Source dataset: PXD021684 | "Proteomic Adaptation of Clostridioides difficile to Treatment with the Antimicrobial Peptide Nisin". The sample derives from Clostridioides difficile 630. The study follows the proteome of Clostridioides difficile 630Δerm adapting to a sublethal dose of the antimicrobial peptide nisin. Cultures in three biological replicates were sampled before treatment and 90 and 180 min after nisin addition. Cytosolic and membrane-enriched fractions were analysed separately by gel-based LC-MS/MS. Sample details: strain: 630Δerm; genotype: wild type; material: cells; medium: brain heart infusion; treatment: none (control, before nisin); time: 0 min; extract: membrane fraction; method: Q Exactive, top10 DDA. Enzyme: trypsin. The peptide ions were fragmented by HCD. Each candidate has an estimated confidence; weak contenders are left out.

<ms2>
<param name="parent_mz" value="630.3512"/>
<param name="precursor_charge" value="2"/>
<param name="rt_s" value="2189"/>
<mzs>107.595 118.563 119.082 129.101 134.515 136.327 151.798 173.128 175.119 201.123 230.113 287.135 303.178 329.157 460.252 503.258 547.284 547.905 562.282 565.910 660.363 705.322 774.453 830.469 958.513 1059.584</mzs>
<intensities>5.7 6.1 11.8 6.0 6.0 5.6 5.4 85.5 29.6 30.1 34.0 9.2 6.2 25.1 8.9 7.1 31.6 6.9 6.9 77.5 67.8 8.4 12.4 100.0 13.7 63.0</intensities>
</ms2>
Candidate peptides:
  TVTQGIISGLDR | 99%
Mods: none | Elemental formula: C53H94N16O19 | Theoretical neutral mass: 1258.6881 Da | Mass error: -0.2 ppm | Explained intensity: 71% | Backbone bonds with an ion: 7 of 11 | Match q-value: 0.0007 | Protein match: Serine protease, HrtA family (CD630_32840, Q180C8) | Location: 182-193 | Protein's organism: Clostridioides difficile | Measured neutral mass: 1258.688 Da | Order not shown by the fragments: T1-V2, G5-I6, G9-D11
Explained peaks: 173.13 = a2, 175.12 = y1, 201.12 = b2, 230.11 = int TQ, 287.14 = int TQG, 460.25 = y4, 547.28 = y5, 660.36 = y6, 830.47 = y8, 958.51 = y9, 1059.58 = y10